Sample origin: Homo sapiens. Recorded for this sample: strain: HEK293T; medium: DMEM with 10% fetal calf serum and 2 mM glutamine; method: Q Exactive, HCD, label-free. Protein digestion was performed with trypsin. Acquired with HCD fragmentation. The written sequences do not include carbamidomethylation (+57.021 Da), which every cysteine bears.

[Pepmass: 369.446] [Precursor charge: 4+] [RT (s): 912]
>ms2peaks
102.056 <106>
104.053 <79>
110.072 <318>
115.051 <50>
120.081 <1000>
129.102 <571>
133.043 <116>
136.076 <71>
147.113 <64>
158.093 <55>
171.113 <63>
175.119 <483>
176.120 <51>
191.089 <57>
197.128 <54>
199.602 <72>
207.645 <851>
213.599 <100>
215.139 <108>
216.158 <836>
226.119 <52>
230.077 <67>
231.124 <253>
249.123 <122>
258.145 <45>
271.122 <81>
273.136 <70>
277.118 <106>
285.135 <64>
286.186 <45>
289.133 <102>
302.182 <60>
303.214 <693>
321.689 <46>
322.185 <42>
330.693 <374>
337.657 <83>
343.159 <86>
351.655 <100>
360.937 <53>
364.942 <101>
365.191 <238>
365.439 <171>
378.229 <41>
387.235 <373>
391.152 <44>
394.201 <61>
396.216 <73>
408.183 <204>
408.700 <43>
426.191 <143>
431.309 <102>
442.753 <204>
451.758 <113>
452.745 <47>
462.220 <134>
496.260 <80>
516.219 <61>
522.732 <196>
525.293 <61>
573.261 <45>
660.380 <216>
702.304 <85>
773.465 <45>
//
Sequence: CKHFELGGDKKR
Estimated confidence: 99%
Cleavages seen: 9 of 11
Measured neutral mass: 1473.755 Da
Residues the ladder does not order: C1-K2, G8-D9
Annotation: 102.056 is imm E, 110.072 is imm H, 115.051 is GG internal, 120.081 is imm F, 133.043 is a1, 158.093 is y1-NH3, 171.113 is LG internal, 175.119 is y1, 176.120 is y1 13C, 207.645 is y3-NH3^2, 213.599 is b3^2, 216.158 is y3^2, 230.077 is GGD internal, 249.123 is FE-CO internal, 271.122 is b2-H2O, 277.118 is FE internal, 285.135 is HF internal, 286.186 is y2-NH3, 289.133 is b2, 302.182 is y5^2, 303.214 is y2, 321.689 is y6-H2O^2, 330.693 is y6^2, 343.159 is LGGD internal, 351.655 is b5^2, 364.942 is precursor-H2O^4, 365.191 is precursor-NH3^4, 365.439 is precursor-NH3^4 13C, 378.229 is y7-H2O^2, 387.235 is y7^2, 396.216 is y10^3, 408.183 is b3-H2O, 426.191 is b3, 431.309 is y3, 442.753 is y8-H2O^2, 451.758 is y8^2, 522.732 is b9^2, 525.293 is y9^2, 573.261 is b4, 660.380 is y6, 702.304 is b5, 773.465 is y7